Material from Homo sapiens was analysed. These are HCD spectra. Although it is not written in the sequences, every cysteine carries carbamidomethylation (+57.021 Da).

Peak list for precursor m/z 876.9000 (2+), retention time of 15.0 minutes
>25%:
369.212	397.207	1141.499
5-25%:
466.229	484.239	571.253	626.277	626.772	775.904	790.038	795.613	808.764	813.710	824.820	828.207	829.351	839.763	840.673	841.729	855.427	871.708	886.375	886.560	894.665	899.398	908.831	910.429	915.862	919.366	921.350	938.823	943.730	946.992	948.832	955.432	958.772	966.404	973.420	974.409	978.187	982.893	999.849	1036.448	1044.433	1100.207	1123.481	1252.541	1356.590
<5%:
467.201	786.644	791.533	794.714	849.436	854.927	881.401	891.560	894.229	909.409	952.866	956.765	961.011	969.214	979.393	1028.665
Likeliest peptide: [-17.0265]-QTAISQPASGNTFSHHS (confidence 0.99)
Mods: cyclisation to pyroglutamate on the N-terminus
Matched intensity: 52%
Protein match: Ubiquitin-associated protein 2-like (UBAP2L, Q14157)
Protein positions: 321-337
Measured neutral mass: 1751.785 Da
Fragment ions: 467.201 (y4), 829.351 (y7 +NTF), 886.375 (y8 +G), 973.420 (y9 +S), 1044.433 (y10 +A), 1141.499 (y11 +P), 571.253 (y11++), 1356.590 (y13 +SQ), 397.207 (b4), 484.239 (b5 +S), 1123.481 (y11-H2O), 1252.541 (y12-NH3), 626.277 (y12-H2O++), 626.772 (y12-NH3++), 466.229 (b5-H2O), 369.212 (a4)